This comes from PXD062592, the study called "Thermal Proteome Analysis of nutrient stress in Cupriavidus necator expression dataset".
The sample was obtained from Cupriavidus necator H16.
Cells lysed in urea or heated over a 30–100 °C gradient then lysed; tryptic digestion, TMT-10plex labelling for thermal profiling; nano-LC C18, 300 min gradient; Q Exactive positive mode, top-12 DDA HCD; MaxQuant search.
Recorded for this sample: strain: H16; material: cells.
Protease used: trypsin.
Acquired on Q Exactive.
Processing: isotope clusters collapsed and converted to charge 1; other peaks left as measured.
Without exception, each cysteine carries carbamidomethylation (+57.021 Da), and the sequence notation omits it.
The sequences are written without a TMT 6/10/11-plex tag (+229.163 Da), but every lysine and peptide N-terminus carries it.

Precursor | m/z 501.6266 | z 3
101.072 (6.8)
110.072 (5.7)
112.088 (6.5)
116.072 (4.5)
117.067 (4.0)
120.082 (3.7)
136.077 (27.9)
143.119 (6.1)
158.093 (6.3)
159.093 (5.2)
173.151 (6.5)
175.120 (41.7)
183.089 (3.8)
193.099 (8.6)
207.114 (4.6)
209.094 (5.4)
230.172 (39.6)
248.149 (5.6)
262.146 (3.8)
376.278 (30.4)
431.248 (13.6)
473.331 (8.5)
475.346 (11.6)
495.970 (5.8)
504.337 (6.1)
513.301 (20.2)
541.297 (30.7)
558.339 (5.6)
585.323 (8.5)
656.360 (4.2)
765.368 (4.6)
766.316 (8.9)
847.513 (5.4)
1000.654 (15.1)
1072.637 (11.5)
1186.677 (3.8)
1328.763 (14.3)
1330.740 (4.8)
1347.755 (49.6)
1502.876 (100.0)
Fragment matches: y1 +R at 175.120, y8 at 1072.637, y9 +N at 1186.677, b2 +SN at 431.248, b4 +PG at 585.323, b5 +A at 656.360, b9 at 1328.763, y1-NH3 at 158.093, prec at 1502.876, imm(R-NH3) at 112.088, whole tag at 230.172
Rank 1: SNPGASIKDR (confidence 99%)
Mods: only the fixed ones
Calculated mass: 1501.8618 Da
Precursor mass error: -2.6 ppm
Intensity explained: 45%
Cleavages seen: 5 of 9
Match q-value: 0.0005
Protein match: Cysteine synthase (cysK4, Q0JYL4)
Protein positions: 35-44
Taxon: Cupriavidus necator
Order not shown by the fragments: P3-G4, S6-D9